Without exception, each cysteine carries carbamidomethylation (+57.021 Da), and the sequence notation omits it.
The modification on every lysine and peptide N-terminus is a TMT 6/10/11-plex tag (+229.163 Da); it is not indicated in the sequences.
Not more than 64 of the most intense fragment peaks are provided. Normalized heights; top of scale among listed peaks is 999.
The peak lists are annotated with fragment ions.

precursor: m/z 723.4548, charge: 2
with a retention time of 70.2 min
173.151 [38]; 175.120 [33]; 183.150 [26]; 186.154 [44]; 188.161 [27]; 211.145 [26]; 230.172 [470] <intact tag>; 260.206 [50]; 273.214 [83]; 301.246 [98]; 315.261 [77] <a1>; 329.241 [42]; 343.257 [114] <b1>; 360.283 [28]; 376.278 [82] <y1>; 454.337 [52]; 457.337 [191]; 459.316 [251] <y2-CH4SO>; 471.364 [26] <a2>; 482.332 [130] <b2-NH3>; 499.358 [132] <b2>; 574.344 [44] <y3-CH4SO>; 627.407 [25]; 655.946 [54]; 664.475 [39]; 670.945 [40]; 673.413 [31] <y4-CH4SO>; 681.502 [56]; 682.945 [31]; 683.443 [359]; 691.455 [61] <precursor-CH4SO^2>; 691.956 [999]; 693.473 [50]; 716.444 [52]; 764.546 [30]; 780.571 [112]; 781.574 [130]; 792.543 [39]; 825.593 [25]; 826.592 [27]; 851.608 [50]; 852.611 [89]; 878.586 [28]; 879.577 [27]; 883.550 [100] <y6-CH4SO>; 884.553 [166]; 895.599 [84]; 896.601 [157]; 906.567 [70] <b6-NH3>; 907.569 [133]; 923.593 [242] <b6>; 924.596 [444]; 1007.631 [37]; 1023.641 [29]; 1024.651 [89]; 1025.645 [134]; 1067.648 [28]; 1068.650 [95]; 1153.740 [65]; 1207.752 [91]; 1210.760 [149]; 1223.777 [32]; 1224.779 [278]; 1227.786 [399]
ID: LRPIVDM(+15.99)K [90%]
Mods: oxidation on M7
Monoisotopic mass: 1444.8842 Da
Precursor error: +7.5 ppm
Share of listed intensity explained: 25%
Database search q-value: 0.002
Protein match: Cobyrinic acid ac-diamide synthase (Dhaf_2799, B8FXA4)
Position in protein: 56-63
Species: Desulfitobacterium hafniense
Order not shown by the fragments: P3-D6

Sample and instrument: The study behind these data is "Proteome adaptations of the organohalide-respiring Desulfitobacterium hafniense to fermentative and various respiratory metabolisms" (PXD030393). Taxonomy: Desulfitobacterium hafniense DCB-2. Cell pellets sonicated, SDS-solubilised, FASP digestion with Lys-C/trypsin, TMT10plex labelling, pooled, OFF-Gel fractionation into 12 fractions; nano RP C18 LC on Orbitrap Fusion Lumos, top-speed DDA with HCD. The sample: strain: DCB-2; material: cells; extract: OFF-Gel peptide fraction; fraction: 12. Enzymatic digestion was performed using trypsin. Precursors were fragmented using HCD; instrument: Orbitrap Fusion Lumos.